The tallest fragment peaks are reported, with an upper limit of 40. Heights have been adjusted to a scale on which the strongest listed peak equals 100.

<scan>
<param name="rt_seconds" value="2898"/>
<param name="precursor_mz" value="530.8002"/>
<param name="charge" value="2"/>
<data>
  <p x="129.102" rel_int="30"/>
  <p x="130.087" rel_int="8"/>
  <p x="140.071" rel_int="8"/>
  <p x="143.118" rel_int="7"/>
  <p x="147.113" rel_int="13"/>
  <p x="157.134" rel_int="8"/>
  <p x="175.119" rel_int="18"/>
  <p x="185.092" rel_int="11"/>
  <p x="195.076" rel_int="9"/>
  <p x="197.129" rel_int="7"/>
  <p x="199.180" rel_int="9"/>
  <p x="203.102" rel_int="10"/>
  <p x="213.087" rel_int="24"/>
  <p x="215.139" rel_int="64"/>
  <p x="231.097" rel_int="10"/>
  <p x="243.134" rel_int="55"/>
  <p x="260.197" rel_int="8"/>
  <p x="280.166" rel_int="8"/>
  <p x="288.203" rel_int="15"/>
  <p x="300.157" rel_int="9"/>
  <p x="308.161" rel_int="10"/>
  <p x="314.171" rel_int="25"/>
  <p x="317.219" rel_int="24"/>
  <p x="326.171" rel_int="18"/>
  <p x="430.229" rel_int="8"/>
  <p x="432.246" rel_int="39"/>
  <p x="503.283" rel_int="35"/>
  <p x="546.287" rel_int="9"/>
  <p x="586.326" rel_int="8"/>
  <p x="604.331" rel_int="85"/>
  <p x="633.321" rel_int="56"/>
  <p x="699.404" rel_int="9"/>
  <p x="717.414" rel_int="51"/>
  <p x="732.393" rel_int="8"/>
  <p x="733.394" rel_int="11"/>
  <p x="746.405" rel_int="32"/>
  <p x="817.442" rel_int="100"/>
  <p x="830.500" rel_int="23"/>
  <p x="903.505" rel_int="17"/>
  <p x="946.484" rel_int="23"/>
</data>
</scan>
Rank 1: ETLLTAN[Deamidated]GLK, probability 99%
PTMs: deamidation on N7
Formula: C46H81N11O17
Theoretical neutral mass: 1059.5812 Da
Backbone bonds with an ion: 8 of 9
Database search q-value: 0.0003
Species: Moorella thermoacetica
Observed mass: 1059.586 Da
Residues whose order the peaks leave open: E1-T2
Peak assignments:
ion	m/z
y1	147.11
y2	260.20
y3	317.22
y4	432.25
y5	503.28
y6	604.33
y7	717.41
y8	830.50
b2	231.10
y1-H2O	129.10
y1-NH3	130.09
y7-H2O	699.40
b2-H2O	213.09
b3-H2O	326.17
a2	203.10

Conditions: The sample was prepared from Moorella thermoacetica ATCC 39073. Sample details: strain: ATCC 39073. The proteins underwent trypsin digestion. Precursors were fragmented using HCD; instrument: Orbitrap Fusion Lumos.